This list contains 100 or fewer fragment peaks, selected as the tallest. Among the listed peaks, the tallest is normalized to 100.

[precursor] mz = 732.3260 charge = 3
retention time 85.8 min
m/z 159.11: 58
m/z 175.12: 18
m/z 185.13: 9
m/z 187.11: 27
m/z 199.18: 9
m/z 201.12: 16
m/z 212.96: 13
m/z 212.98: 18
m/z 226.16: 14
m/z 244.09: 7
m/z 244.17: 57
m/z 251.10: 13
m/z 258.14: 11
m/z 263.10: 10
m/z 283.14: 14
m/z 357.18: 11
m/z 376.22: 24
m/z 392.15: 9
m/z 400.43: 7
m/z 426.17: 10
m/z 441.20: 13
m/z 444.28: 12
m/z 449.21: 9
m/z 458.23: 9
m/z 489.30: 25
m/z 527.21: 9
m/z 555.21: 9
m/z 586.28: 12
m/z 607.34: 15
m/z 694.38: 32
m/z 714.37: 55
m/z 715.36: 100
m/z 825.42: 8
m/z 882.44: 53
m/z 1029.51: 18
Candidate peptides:
1. SVFDYFEDYFGMSYSLPK (99%)
Formula: C105H139N19O31S
Intensity explained: 45%
Source protein: Glutamyl aminopeptidase (ENPEP, Q32LQ0)
Protein's organism: Bos taurus
Observed mass: 2193.956 Da
Order taken from the database: S1-V2, F3-D4, Y5-Y9, S15-L16, P17-K18
Fragment annotation:
  159.11 a2
  244.17 y2
  882.44 y8
  694.38 y6
  187.11 b2
  1029.51 y9
  607.34 y5
  226.16 y2-H2O
  444.28 y4
  426.17 int. FDY
  392.15 int. FED
  449.21 b4
  555.21 int. DYFE
  825.42 y7

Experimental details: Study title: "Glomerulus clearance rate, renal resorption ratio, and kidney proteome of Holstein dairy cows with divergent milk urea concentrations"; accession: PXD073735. Origin (species): Bos taurus. Sample details: strain: German Holstein; material: kidney cortex and medulla; medium: total mixed ration, 15% crude protein. The protease used was trypsin. The mass spectrometer used for acquisition was Q Exactive HF.